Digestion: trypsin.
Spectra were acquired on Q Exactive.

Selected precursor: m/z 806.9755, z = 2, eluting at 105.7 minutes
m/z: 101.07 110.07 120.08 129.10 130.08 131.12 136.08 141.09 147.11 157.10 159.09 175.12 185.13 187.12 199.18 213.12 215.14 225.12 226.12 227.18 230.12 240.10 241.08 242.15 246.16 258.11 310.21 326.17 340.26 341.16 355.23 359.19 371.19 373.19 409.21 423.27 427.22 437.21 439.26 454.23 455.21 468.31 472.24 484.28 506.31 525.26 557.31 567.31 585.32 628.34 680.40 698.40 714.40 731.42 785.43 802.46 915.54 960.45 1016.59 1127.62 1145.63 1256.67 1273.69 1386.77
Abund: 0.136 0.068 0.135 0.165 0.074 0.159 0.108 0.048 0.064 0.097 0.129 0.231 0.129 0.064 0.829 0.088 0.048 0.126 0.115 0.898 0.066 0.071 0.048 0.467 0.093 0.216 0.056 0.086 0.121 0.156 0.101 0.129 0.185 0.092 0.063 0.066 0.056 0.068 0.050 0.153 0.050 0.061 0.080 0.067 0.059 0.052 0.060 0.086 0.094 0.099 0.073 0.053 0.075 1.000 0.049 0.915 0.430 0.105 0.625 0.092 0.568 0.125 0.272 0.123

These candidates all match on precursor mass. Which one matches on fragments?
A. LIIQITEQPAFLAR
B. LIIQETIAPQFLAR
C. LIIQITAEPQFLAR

Best fit: B
Count of matched b and y ions: 9 for A, 13 for B and 9 for C.

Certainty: confident
Peaks accounted for: y6 731.42 | y7 802.46 | b2 227.18 | a2 199.18 | y9 1016.59 | y10 1145.63 | int. IQ 242.15 | y8 915.54 | y11 1273.69 | y1 175.12 | int. IQE 371.19 | immonium F 120.08 | int. IA 185.13 | y11-NH3 1256.67 | y12 1386.77 | b3 340.26 | int. PQ 226.12 | y11-H2O²⁺ 628.34 | y2 246.16 | int. PQF 373.19 | y10-H2O 1127.62 | int. IQET 472.24 | y6-NH3 714.40 | b6-H2O 680.40 | int. IIQE 484.28 | y4 506.31 | b6 698.40 | y7-NH3 785.43